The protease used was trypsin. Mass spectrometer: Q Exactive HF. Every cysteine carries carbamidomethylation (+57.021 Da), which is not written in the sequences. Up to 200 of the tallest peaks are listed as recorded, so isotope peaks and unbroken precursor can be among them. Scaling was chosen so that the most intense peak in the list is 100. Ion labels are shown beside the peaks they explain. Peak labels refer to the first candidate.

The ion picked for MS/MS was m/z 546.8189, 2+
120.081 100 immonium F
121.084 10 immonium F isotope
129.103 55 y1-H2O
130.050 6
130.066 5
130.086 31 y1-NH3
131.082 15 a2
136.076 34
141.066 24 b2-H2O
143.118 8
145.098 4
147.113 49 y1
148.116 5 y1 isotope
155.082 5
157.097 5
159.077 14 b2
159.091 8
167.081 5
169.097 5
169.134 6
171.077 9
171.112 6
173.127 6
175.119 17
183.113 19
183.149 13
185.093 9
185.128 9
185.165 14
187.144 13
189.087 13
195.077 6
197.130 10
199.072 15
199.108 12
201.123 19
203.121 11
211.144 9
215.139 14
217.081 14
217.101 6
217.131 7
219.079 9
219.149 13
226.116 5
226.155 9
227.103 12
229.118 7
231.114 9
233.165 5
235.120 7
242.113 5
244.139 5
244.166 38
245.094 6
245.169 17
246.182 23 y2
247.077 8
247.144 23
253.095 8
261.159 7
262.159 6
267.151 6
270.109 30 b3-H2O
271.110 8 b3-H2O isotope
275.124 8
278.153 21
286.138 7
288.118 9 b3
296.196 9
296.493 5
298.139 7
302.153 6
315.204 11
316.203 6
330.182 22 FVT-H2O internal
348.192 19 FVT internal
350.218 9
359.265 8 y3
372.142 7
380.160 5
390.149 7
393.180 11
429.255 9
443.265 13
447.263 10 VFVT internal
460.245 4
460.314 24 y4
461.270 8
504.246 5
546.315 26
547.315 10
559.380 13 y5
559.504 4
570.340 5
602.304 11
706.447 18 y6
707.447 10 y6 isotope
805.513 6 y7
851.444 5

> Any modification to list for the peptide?
No.

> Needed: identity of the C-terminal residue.
Lysine (K)

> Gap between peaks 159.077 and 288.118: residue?
Spacing 129.041 -> glutamate (E), residue mass 129.043.

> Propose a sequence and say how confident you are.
{"ASEVFVTIVK": 0.99}

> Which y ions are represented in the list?
y1, y2, y3, y4, y5, y6 and y7.

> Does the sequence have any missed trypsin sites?
It has none.

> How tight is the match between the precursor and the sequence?
The error is +0.5 ppm, given a calculated m/z of 546.8186.

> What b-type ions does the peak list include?
b2 and b3.